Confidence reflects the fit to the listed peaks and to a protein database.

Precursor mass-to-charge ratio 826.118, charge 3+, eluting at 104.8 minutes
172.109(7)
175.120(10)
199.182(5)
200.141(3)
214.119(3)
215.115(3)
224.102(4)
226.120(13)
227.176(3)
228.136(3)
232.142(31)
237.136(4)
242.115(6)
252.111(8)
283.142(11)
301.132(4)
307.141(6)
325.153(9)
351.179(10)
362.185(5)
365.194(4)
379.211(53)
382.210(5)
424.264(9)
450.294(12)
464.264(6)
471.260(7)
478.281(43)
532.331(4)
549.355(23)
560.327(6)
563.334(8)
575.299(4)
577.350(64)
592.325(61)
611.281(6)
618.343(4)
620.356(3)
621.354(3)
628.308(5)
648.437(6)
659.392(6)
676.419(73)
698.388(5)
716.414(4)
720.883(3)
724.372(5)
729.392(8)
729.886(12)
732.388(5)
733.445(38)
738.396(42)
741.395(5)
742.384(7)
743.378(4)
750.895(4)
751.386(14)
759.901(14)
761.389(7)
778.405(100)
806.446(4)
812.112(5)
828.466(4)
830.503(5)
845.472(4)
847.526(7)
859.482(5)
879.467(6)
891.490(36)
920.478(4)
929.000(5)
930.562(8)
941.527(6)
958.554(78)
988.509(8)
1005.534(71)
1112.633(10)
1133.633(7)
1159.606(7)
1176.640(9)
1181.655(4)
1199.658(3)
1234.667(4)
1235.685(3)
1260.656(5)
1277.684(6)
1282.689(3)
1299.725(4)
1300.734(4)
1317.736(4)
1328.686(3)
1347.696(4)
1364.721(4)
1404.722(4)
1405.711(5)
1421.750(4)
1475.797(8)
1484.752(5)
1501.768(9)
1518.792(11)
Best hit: LLNHVVGPQPGSTK(carb)NLWNVFGR
Conf.: probable
Monoisotopic mass: 2475.3135 Da
Bonds covered: 17 of 21
Observed mass: 2475.332 Da
Order not shown by the fragments: N3-H4, P8-Q9, N18-V19
Peak annotations: {"y1": 175.120, "y2": 232.142, "y3": 379.211, "y5": 592.325, "y6": 778.405, "y7": 891.490, "y8": 1005.534, "y9": 1176.640, "y10": 1277.684, "y11": 1364.721, "y12": 1421.750, "y13": 1518.792, "y13++": 759.901, "b2": 227.176, "b4": 478.281, "b5": 577.350, "b6": 676.419, "b7": 733.445, "b9": 958.554, "b11": 1112.633, "b12": 1199.658, "y2-NH3": 215.115, "y3-NH3": 362.185, "y5-NH3": 575.299, "y8-NH3": 988.509, "y9-NH3": 1159.606, "y10-NH3": 1260.656, "y11-NH3": 1347.696, "y12-NH3": 1404.722, "y13-NH3": 1501.768, "y13-H2O++": 750.895, "y13-NH3++": 751.386, "b5-NH3": 560.327, "b6-NH3": 659.392, "b7-NH3": 716.414, "b9-NH3": 941.527, "b12-H2O": 1181.655, "b13-H2O": 1282.689, "a2": 199.182, "a5": 549.355, "a9": 930.562, "int. LN-CO": 200.141, "int. NV": 214.119, "int. PQ": 226.120, "int. LN": 228.136, "int. HV": 237.136, "int. PGS": 242.115, "int. NH": 252.111, "int. GPQ": 283.142, "int. WN": 301.132, "int. NHV": 351.179, "int. LNH": 365.194, "int. VGPQ": 382.210, "int. LNHV": 464.264, "int. PGSTK(carb)N": 628.308}

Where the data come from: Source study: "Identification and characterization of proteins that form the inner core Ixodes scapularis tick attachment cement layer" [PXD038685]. The study covers Ixodes scapularis and Oryctolagus cuniculus. The study identifies proteins forming the inner core layer of Ixodes scapularis attachment cement, aiming to find targets whose disruption would prevent tick feeding. Cement was isolated by laser-capture microdissection from cryosections of rabbit skin biopsies at sites where adult female ticks had been attached for 6 h or 24 h, and proteins were identified by LC-MS/MS, with unfed tick mouthparts used for comparison. Sample details: extract: urea protein extract, trypsin digest. The protease used was trypsin. Instrument: Q Exactive HF.